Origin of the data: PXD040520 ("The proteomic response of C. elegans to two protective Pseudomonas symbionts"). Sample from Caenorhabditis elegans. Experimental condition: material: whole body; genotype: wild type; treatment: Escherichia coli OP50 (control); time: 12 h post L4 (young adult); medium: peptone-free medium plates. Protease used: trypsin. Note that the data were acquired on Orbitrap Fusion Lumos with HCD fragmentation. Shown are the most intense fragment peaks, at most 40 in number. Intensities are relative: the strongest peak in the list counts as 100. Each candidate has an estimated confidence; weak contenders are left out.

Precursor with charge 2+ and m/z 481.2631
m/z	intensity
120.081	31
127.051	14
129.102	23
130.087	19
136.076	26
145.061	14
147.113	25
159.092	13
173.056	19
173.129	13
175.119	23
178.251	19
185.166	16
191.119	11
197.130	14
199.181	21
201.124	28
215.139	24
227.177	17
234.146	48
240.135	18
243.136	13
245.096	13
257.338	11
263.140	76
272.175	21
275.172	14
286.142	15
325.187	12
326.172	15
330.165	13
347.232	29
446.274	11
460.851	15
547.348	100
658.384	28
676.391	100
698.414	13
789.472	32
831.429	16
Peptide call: GDLESLLSK [0.99]
PTMs: none
Formula: C41H72N10O16
Calculated monoisotopic mass: 960.5128 Da
Mass error: -1.2 ppm
Intensity explained: 58%
Bond coverage: 6 of 8
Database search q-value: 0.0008
Protein: Xenotropic and polytropic retrovirus receptor 1 homolog (CELE_Y39A1A.22, Q9XX10)
Position in protein: 645-653
Ions assigned:
  147.11 y1
  234.15 y2
  347.23 y3
  547.35 y5
  676.39 y6
  789.47 y7
  173.06 b2
  286.14 b3
  129.10 y1-H2O
  130.09 y1-NH3
  658.38 y6-H2O
  145.06 a2
  173.13 int SL-CO
  199.18 int LL-CO
  201.12 int SL
  215.14 int LE-CO
  227.18 int LL
  243.14 int LE